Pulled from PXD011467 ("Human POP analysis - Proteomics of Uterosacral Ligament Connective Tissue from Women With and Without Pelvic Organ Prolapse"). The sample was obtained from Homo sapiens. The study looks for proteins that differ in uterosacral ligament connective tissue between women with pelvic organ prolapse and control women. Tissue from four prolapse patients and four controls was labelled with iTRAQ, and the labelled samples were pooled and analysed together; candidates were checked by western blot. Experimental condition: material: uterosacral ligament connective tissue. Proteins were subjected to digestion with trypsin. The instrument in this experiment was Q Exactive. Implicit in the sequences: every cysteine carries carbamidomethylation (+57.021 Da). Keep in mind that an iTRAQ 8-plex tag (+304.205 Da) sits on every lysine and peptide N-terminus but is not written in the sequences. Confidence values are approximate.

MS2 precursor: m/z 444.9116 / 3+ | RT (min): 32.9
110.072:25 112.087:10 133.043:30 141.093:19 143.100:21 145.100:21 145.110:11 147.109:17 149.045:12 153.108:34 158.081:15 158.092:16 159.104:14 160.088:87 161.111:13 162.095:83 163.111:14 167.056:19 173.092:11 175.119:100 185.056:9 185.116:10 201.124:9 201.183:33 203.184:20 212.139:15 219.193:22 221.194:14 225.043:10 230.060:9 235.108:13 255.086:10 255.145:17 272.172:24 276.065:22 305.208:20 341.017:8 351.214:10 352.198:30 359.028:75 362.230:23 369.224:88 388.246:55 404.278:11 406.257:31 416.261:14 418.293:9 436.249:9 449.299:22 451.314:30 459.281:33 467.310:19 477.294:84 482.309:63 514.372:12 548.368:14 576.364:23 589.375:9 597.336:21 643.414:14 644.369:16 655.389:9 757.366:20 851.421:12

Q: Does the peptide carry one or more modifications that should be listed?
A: None to report.

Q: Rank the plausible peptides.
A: TAVCDIPPR
Confidence: 0.99
Close rivals: n/a

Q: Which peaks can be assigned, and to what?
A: 175.119: y1+ | 272.172: y2+ | 369.224: y3+ | 185.116: y3++ | 482.309: y4+ | 597.336: y5+ | 757.366: y6+ | 406.257: b1+ | 477.294: b2+ | 576.364: b3+ | 851.421: b5+ | 158.092: y1-NH3+ | 255.145: y2-NH3+ | 351.214: y3-H2O+ | 352.198: y3-NH3+ | 449.299: a2+ | 548.368: a3+ | 112.087: immonium R-NH3 | 133.043: immonium C(cam)

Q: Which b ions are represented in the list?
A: b1, b2, b3 and b5.

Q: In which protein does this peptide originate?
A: Tubulin beta-4A chain (TUBB4A, P04350), residues 351 to 359 (other genes whose proteins hold it: 6).